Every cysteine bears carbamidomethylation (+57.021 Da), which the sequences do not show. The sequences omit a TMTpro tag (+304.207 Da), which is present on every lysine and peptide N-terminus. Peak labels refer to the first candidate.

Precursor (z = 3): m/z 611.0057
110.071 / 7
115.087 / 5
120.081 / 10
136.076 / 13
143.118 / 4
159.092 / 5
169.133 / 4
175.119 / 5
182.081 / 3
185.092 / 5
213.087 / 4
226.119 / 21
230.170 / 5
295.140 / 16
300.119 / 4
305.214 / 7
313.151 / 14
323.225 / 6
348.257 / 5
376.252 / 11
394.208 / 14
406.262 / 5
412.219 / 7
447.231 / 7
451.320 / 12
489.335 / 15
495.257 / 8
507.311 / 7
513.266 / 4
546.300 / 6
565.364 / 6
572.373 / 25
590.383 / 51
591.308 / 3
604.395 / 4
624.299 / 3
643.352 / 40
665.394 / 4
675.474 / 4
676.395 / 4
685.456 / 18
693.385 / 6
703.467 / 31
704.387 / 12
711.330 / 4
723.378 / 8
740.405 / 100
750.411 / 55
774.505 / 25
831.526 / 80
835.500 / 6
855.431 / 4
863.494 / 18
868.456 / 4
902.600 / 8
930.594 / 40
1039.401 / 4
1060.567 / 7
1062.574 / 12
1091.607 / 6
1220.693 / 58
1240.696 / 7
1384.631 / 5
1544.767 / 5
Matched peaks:
175.12 → y1 +R
447.23 → y4 +GNT
546.30 → y5 +V
643.35 → y6 +P
740.41 → y7 +P
855.43 → y8 +D
406.26 → b1 +T
507.31 → b2 +T
693.39 → b3 +W
750.41 → b4 +G
863.49 → b5 +I
1091.61 → b7 +LD
723.38 → y7-NH3
665.39 → a3
835.50 → a5
159.09 → immonium W
305.21 → intact tag
Proposed peptides:
1. TTWGILDPPVGNTR (confidence 0.99)
Modified residues: only the fixed ones
Molecular formula: C76[13C]7H132N20[15N]2O24
Calculated mass: 1829.9960 Da
Precursor error: -0.4 ppm
Intensity explained: 32%
Bond coverage: 11 of 13
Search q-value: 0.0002
Protein match: Protein phosphatase 6, regulatory subunit 3 (Ppp6r3, A0ABK0LZ23)
Protein's organism: Rattus norvegicus
Order not fixed by the main ion series: G11-T13

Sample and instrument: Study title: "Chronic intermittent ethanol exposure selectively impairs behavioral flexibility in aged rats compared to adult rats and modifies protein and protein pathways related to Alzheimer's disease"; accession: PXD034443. The sample under study is from Rattus norvegicus. Experimental condition: material: hippocampus; time: aged (70 weeks old at start); tmt mix: ethanol gavage and water gavage rats; fraction: 10. Digestion was done with trypsin. Mass spectrometer: Q Exactive HF.